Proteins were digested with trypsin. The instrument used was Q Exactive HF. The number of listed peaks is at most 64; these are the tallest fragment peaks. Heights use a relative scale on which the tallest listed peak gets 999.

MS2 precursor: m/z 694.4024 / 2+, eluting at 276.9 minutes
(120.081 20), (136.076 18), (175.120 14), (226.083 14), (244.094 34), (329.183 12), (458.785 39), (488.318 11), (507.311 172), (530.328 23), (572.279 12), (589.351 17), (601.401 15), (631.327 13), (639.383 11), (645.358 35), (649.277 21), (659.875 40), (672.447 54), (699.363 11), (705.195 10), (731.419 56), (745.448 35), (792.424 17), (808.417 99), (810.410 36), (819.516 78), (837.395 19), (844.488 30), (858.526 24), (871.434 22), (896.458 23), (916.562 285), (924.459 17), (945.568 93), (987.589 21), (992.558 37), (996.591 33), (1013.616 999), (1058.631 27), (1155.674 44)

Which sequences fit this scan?
SSSLPPFALLLSR [99%]

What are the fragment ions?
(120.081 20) F immonium, (136.076 18) none, (175.120 14) y1, (226.083 14) none, (244.094 34) b3-H2O, (329.183 12) none, (458.785 39) y8(2+), (488.318 11) y4, (507.311 172) y9(2+), (530.328 23) none, (572.279 12) none, (589.351 17) none, (601.401 15) y5, (631.327 13) none, (639.383 11) none, (645.358 35) none, (649.277 21) none, (659.875 40) none, (672.447 54) y6, (699.363 11) none, (705.195 10) none, (731.419 56) none, (745.448 35) none, (792.424 17) none, (808.417 99) none, (810.410 36) none, (819.516 78) y7, (837.395 19) none, (844.488 30) none, (858.526 24) none, (871.434 22) none, (896.458 23) none, (916.562 285) y8, (924.459 17) none, (945.568 93) none, (987.589 21) none, (992.558 37) none, (996.591 33) y9-NH3, (1013.616 999) y9, (1058.631 27) none, (1155.674 44) none

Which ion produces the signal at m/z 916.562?
The ion y8 accounts for m/z 916.562: the last 8 residues (PFALLLSR), charge 1+.